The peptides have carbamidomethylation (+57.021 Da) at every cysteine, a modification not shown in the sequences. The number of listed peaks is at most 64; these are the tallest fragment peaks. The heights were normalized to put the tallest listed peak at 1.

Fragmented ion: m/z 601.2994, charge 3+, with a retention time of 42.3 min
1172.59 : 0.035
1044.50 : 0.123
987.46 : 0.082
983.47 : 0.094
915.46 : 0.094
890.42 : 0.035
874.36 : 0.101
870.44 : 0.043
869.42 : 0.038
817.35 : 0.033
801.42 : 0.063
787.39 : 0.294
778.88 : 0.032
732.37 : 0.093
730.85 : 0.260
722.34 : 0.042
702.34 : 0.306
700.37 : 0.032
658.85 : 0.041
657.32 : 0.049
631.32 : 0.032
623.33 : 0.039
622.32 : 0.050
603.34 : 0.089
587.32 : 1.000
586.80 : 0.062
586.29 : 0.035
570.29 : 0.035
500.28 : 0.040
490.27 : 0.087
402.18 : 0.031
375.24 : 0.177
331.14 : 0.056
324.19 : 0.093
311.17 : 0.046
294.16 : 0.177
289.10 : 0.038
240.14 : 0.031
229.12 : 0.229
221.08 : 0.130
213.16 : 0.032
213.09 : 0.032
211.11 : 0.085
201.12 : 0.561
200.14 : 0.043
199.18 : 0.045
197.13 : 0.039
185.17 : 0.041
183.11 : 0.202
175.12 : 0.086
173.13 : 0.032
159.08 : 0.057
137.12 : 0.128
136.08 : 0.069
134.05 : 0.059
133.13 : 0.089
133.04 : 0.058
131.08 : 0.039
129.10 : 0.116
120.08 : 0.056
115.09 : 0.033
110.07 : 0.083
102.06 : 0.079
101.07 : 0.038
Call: EVLGCAKENVDPDSLR
Estimated confidence: very high
Modifications: only the fixed ones; Calculated mass: 1800.8676 Da; Matched intensity: 69%; Order not shown by the fragments: E1-V2, G4-C5, S14-L15
Ions assigned:
a1	102.06
imm. C(cam)	133.04
y1	175.12
internal VL-CO	185.17
internal AK	200.14
a2	201.12
b2-H2O	211.11
internal DP	213.09
internal VL	213.16
b2	229.12
internal GCA	289.10
y5++	294.16
b3-H2O	324.19
internal LGC	331.14
y3	375.24
internal LGCA	402.18
y4	490.27
y5-NH3	570.29
y10++	586.80
y5	587.32
y11++	622.32
y6	702.34
y13-NH3++	722.34
y13++	730.85
y14-NH3++	778.88
y14++	787.39
y7	801.42
b8-H2O	869.42
y8	915.46
b9-H2O	983.47
y9	1044.50
y10	1172.59

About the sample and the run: The sample is from Homo sapiens. The sample: extract: whole proteome; method: triplex SILAC (light/medium/heavy), basic reversed-phase fractionation, Q Exactive; silac mix: light DMSO, medium lenalidomide 1 uM, heavy lenalidomide 10 uM; fraction: 14. enzyme=trypsin. Note that fragmentation was by HCD.